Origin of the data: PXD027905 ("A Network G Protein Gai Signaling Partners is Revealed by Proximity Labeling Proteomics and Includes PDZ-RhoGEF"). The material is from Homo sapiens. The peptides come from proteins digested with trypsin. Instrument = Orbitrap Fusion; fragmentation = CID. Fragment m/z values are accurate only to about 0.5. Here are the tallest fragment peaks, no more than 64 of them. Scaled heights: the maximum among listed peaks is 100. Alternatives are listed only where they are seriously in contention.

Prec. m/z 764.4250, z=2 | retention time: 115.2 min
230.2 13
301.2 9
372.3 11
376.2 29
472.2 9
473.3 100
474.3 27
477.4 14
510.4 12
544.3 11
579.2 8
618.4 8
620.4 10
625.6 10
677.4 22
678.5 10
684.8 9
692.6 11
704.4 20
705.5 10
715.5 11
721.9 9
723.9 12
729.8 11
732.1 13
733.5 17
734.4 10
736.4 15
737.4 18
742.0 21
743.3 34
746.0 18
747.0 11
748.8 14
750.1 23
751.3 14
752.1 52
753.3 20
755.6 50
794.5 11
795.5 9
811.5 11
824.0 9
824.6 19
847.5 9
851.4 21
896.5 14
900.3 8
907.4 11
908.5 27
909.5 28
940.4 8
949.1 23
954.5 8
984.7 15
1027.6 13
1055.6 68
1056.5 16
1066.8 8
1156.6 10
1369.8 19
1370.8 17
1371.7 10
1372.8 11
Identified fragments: 376.2 = y1 +K(+229.16) | 620.4 = y3 +FP | 677.4 = y4 +G | 824.6 = y5 +F | 984.7 = y6 +C(+57.02) | 1055.6 = y7 +A | 1156.6 = y8 +T | 579.2 = y8^2 | 301.2 = b1 +(+229.16)-A | 372.3 = b2 +A | 544.3 = b4 +TA | 704.4 = b5 +C(+57.02) | 851.4 = b6 +F | 908.5 = b7 +G | 1027.6 = a8 | 473.3 = y2 or b3 | 755.6 = prec-18^2 | 678.5 = y4 M+1 | 705.5 = b5 M+1 | 1056.5 = y7 M+1
Candidates:
  (+229.16)-AATAC(+57.02)FGFPK(+229.16) (0.99)
Modifications: a TMT 6/10/11-plex tag on the N-terminus, carbamidomethylation on C5 and a TMT 6/10/11-plex tag on K10 | Formula: C65[13C]8H112N14[15N]2O17S | Error: +2.2 ppm | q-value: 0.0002 | Residues whose order the peaks leave open: F8-P9